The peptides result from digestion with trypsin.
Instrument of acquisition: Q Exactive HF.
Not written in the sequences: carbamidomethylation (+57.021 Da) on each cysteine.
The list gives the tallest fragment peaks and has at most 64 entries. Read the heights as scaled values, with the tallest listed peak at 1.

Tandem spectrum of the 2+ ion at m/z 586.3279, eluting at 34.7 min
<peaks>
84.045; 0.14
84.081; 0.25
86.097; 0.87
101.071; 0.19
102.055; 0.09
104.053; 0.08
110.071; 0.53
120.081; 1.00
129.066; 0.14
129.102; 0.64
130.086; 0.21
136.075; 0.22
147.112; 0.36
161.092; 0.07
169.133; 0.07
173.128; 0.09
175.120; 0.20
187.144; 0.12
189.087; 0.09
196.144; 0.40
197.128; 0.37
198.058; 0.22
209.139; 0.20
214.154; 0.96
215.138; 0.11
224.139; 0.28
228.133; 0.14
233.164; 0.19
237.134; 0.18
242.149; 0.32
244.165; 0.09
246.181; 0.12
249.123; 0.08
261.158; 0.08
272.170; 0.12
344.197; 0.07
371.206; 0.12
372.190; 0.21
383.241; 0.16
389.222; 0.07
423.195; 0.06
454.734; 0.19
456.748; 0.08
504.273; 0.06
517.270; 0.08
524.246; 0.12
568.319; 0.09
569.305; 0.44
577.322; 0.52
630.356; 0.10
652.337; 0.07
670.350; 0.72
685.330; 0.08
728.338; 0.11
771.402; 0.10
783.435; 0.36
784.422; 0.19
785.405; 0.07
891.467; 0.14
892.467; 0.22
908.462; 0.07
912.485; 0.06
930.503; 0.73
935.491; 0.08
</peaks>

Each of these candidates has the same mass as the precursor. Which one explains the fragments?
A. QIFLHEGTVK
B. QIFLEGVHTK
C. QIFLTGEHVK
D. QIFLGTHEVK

C, namely QIFLTGEHVK. Counting the matched b and y ions gives 7 for A, 6 for B, 9 for C and 7 for D.

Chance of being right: 99%
Explained peaks: 147.112 (y1+) | 246.181 (y2+) | 383.241 (y3+) | 569.305 (y5+) | 670.350 (y6+) | 783.435 (y7+) | 930.503 (y8+) | 242.149 (b2+) | 389.222 (b3+) | 129.102 (y1-H2O+) | 130.086 (y1-NH3+) | 652.337 (y6-H2O+) | 912.485 (y8-H2O+) | 456.748 (y8-H2O++) | 224.139 (b2-H2O+) | 371.206 (b3-H2O+) | 372.190 (b3-NH3+) | 771.402 (b7-H2O+) | 908.462 (b8-H2O+) | 454.734 (b8-H2O++) | 504.273 (b9-H2O++) | 101.071 (a1+) | 214.154 (a2+) | 577.322 (parent-H2O++) | 187.144 (int. LT-CO) | 197.128 (int. LT-H2O) | 209.139 (int. HV-CO) | 215.138 (int. LT) | 233.164 (int. IF-CO) | 237.134 (int. HV) | 261.158 (int. IF) | 423.195 (int. GEHV) | 84.045 (imm. E-H2O) | 84.081 (imm. K-NH3) | 86.097 (imm. L/I) | 102.055 (imm. E) | 110.071 (imm. H) | 120.081 (imm. F)